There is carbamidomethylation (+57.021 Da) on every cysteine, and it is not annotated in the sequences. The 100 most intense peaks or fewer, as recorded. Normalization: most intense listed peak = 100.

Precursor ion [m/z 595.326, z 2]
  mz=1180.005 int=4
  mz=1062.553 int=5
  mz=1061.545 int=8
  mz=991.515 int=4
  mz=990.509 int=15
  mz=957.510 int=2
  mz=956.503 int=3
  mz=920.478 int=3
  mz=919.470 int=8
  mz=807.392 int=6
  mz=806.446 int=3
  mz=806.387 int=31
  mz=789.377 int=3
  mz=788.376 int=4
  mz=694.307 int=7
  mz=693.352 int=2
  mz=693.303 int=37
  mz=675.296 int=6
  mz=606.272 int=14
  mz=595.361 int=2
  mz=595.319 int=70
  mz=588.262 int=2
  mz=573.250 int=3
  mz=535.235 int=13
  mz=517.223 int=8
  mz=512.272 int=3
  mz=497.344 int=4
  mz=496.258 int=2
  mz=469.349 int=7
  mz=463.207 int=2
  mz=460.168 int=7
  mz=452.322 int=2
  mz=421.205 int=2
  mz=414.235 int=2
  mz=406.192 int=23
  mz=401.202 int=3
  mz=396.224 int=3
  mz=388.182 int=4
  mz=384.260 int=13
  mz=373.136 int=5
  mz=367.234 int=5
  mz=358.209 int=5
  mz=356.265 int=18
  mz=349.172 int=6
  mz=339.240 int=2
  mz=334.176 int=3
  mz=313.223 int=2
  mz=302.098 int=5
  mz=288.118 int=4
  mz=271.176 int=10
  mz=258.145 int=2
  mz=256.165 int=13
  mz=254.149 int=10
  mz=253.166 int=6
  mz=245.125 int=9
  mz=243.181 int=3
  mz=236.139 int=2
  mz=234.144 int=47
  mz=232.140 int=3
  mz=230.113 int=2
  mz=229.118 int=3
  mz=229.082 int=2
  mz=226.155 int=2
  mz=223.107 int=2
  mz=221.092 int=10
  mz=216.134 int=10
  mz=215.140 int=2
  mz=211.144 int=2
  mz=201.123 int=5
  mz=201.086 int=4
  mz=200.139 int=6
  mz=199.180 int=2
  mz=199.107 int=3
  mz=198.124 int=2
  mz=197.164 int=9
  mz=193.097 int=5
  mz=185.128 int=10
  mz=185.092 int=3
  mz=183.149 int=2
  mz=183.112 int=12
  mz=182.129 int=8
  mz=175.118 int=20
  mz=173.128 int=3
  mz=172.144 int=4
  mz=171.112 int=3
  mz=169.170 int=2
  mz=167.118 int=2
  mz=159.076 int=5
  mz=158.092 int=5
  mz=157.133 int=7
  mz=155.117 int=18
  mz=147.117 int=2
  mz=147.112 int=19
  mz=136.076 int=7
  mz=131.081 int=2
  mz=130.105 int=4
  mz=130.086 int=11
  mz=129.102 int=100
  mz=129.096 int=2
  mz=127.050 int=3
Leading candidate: KAAIISAEGDSK
How sure: firm
Formula: C50H88N14O19
Intensity explained: 78%
Backbone bonds with an ion: 11 of 11
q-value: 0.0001
Organism: Homo sapiens
Stretches of unproven order: none
Annotated peaks: 147.112 y1 +K; 234.144 y2 +S; 349.172 y3 +D; 406.192 y4 +G; 535.235 y5 +E; 606.272 y6 +A; 693.303 y7 +S; 806.387 y8 +I; 919.470 y9 +I; 990.509 y10 +A; 1061.545 y11 +A; 200.139 b2 +KA; 271.176 b3 +A; 384.260 b4 +I; 497.344 b5 +I; 956.503 b10; 129.102 y1-H2O; 130.086 y1-NH3; 216.134 y2-H2O; 388.182 y4-H2O; 517.223 y5-H2O; 588.262 y6-H2O; 675.296 y7-H2O; 788.376 y8-H2O; 182.129 b2-H2O; 183.112 b2-NH3; 253.166 b3-H2O; 254.149 b3-NH3; 367.234 b4-NH3; 172.144 a2; 243.181 a3; 356.265 a4; 469.349 a5; 595.319 p^2+; 131.081 internal SA-CO; 157.133 internal AI-CO; 159.076 internal SA; 173.128 internal IS-CO; 185.128 internal AI; 201.086 internal AE; 201.123 internal IS; 256.165 internal AAI; 288.118 internal SAE; 302.098 internal EGD; 373.136 internal AEGD; 401.202 internal ISAE; 130.105 y1-H2O iso1; 694.307 y7 iso1; 789.377 y8-H2O iso1; 807.392 y8 iso1; 920.478 y9 iso1; 957.510 b10 iso1; 991.515 y10 iso1; 1062.553 y11 iso1

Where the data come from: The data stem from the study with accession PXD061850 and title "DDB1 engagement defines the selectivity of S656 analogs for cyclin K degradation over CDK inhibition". Sampled organism(s): Homo sapiens. Experimental condition: strain: OCI-AML5; material: cells. The digest was prepared with trypsin. Instrument and fragmentation method: Q Exactive HF, HCD.